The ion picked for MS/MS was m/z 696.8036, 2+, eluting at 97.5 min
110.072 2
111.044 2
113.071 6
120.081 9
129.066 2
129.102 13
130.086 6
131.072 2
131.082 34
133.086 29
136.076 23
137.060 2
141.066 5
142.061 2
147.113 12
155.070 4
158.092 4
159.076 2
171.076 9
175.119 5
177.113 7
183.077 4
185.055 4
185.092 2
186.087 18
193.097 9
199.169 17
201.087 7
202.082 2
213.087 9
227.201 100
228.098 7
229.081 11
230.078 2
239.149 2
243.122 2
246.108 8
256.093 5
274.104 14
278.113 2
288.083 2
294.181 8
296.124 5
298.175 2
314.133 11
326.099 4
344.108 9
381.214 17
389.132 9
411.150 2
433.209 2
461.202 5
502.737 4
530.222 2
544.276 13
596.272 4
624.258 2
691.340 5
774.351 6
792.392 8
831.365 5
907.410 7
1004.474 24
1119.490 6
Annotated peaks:
147.11 → y1 +K
294.18 → y2 +F
381.21 → y3 +S
544.28 → y4 +Y
691.34 → y5 +F
792.39 → y6 +T
907.41 → y7 +D
1004.47 → y8 +P
502.74 → y8^2
1119.49 → y9 +D
159.08 → b1 +[+57.0215]-T
274.10 → b2 +D
389.13 → b3 +D
129.10 → y1-H2O
130.09 → y1-NH3
256.09 → b2-H2O
131.08 → a1
246.11 → a2
296.12 → PDT-H2O internal
314.13 → PDT internal
461.20 → PDTF internal
120.08 → F immonium
136.08 → Y immonium
Peptide call: [+57.0215]-TDDPDTFYSFK
How sure: moderate
Lower-ranked matches: -
Measured neutral mass: 1391.593 Da

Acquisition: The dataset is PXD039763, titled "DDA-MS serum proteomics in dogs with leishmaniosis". Species sampled: Canis lupus familiaris. Recorded for this sample: material: serum; extract: SCX elution 100 mM NH4HCO3. The protease here was trypsin. Mass spectrometer: Q Exactive.